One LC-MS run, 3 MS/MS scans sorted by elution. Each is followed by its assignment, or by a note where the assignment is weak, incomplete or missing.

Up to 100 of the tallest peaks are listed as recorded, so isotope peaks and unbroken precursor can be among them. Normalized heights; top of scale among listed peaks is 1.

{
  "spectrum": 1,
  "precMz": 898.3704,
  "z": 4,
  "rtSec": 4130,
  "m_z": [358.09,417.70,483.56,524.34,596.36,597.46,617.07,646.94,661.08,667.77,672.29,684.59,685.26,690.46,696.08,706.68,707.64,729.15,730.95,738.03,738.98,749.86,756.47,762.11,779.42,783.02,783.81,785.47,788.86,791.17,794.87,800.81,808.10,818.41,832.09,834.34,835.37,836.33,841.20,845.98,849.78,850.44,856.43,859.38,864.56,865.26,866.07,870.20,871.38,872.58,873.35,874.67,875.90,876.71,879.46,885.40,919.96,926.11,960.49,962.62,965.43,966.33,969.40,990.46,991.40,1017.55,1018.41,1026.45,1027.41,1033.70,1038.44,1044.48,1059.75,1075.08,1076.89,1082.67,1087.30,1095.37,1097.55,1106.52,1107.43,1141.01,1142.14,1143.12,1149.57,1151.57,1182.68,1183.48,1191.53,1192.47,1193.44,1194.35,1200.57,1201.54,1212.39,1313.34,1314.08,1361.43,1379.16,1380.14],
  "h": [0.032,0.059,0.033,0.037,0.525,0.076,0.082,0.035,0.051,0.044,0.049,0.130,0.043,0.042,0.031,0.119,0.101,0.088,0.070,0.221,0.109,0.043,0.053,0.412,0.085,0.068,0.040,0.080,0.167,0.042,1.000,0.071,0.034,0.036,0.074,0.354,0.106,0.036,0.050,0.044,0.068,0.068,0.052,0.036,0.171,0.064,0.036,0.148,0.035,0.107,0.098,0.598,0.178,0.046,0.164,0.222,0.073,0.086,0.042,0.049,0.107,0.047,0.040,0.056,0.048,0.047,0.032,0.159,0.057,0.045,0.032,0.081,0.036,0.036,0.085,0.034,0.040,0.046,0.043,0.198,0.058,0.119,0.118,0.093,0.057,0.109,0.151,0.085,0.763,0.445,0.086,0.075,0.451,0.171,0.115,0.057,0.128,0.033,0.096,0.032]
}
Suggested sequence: GPSSQEDESGGLEDS[Phospho]PDRGAC[Carbamidomethyl]STPEMPQFESVK (30%); else GPSS[Phospho]QEDESGGLEDSPDRGAC[Carbamidomethyl]STPEMPQFESVK (25%); else GPS[Phospho]SQEDESGGLEDSPDRGAC[Carbamidomethyl]STPEMPQFESVK (20%); else GPSSQEDES[Phospho]GGLEDSPDRGAC[Carbamidomethyl]STPEMPQFESVK (15%)
The doubt is over which residue is modified.
Source protein: Band 4.1-like protein 1 (Epb41l1, Q9Z2H5)
Annotation under the best match: 596.36 -> y10 2+; 834.34 -> y7; 965.43 -> y8; 966.33 -> y8 isotope; 1026.45 -> b20 2+; 1106.52 -> b21 2+; 1141.01 -> b22-H2O 2+; 1151.57 -> b23-H3PO4 2+; 1191.53 -> y10; 1192.47 -> y10 isotope; 1200.57 -> b23 2+; 1379.16 -> b26 2+

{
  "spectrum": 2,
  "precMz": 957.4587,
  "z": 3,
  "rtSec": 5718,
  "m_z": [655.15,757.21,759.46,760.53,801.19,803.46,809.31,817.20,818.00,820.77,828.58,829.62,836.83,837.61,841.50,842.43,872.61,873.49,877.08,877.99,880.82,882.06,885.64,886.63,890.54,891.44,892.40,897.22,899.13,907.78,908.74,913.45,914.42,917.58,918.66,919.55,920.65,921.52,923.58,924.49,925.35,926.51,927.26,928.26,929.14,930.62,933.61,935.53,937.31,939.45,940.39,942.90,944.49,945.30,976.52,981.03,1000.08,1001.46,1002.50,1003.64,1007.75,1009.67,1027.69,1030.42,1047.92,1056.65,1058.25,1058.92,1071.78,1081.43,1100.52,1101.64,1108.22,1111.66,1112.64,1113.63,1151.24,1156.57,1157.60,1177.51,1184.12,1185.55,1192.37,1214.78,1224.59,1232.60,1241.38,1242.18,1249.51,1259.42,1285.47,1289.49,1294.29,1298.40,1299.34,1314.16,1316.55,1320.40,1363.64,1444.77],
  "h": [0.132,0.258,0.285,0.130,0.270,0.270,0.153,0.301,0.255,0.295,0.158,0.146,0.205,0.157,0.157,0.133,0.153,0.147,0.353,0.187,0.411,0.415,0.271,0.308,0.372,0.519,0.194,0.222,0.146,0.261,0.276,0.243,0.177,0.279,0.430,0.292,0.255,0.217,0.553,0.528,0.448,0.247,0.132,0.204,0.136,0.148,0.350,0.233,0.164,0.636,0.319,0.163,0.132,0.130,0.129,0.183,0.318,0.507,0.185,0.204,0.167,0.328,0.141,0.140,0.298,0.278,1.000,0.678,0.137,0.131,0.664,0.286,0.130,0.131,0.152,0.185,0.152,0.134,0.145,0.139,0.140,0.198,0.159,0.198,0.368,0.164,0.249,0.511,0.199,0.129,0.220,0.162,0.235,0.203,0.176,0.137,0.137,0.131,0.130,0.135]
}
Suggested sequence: RLSNGS[Phospho]IDSTDDTSQIVELQELLEK (40%); else RLS[Phospho]NGSIDSTDDTSQIVELQELLEK (30%); else RLSNGSIDSTDDTS[Phospho]QIVELQELLEK (10%); else RLSNGSIDS[Phospho]TDDTSQIVELQELLEK (5%)
The doubt is over which residue is modified.
Source protein: Liprin-alpha-2 (Ppfia2, Q8BSS9)
Annotation under the best match: 759.46 -> y6; 760.53 -> y6 isotope; 836.83 -> b16-H3PO4 2+; 872.61 -> y7; 880.82 -> y15 2+; 886.63 -> b17-H3PO4 2+; 935.53 -> b17 2+; 1000.08 -> b18 2+; 1001.46 -> y8; 1002.50 -> y8 isotope; 1056.65 -> b19 2+; 1100.52 -> y9; 1101.64 -> y9 isotope

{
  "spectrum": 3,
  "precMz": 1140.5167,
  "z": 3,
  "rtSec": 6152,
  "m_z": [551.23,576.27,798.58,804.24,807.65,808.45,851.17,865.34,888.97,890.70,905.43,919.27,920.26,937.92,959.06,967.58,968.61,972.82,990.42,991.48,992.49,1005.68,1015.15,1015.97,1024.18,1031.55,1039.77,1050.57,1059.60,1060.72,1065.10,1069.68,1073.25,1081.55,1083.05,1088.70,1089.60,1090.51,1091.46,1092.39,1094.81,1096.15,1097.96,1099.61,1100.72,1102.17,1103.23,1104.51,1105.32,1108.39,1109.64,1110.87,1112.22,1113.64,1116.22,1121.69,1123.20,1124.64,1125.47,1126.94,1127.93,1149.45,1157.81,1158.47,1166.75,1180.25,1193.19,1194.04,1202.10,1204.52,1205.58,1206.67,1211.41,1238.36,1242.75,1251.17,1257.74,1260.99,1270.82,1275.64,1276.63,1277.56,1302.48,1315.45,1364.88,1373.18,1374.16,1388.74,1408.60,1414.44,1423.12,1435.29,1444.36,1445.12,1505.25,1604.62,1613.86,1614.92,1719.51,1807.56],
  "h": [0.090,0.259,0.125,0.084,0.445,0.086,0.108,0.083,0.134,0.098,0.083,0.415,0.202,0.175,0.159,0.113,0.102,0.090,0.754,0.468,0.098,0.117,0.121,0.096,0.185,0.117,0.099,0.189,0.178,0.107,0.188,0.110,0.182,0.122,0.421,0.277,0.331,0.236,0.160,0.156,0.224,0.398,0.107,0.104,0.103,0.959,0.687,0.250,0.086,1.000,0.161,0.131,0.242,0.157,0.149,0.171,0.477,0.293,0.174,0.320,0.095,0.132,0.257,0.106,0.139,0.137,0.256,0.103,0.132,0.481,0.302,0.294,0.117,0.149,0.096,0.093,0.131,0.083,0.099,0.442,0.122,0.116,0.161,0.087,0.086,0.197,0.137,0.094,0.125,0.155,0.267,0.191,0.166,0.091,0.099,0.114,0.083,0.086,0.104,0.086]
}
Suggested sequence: HLSNVS[Phospho]STGS[Phospho]IDM[Oxidation]VDSPQLATLADEVSASLAK (20%); else HLSNVSSTGS[Phospho]IDM[Oxidation]VDS[Phospho]PQLATLADEVSASLAK (15%); else HLSNVSS[Phospho]TGS[Phospho]IDM[Oxidation]VDSPQLATLADEVSASLAK (10%); else HLSNVS[Phospho]STGSIDM[Oxidation]VDS[Phospho]PQLATLADEVSASLAK (10%)
The doubt is over which residue is modified.
Annotation under the best match: 551.23 -> b5; 576.27 -> y6; 804.24 -> y8; 807.65 -> y16 2+; 865.34 -> b9-H3PO4; 919.27 -> y9; 920.26 -> y9 isotope; 967.58 -> b18-H3PO4 2+; 990.42 -> y10; 991.48 -> y10 isotope; 1031.55 -> y20 2+; 1059.60 -> b20-H3PO4 2+; 1202.10 -> b23-H3PO4 2+; 1204.52 -> y12; 1205.58 -> y12 isotope; 1251.17 -> b23 2+; 1257.74 -> y24 2+; 1275.64 -> y13; 1276.63 -> y13 isotope; 1373.18 -> b25 2+; 1388.74 -> y14; 1435.29 -> y27 2+; 1613.86 -> y16; 1614.92 -> y16 isotope; 1719.51 -> b15

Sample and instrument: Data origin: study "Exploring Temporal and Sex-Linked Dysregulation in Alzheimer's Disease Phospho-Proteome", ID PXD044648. The sample was obtained from Mus musculus. Conditions of this sample: material: hippocampus; time: 9 months of age; extract: TiO2-enriched phosphopeptides. The proteins underwent trypsin digestion. Mass spectrometer LTQ Orbitrap Elite, fragmentation CID. Fragment tolerance: 0.5 m/z.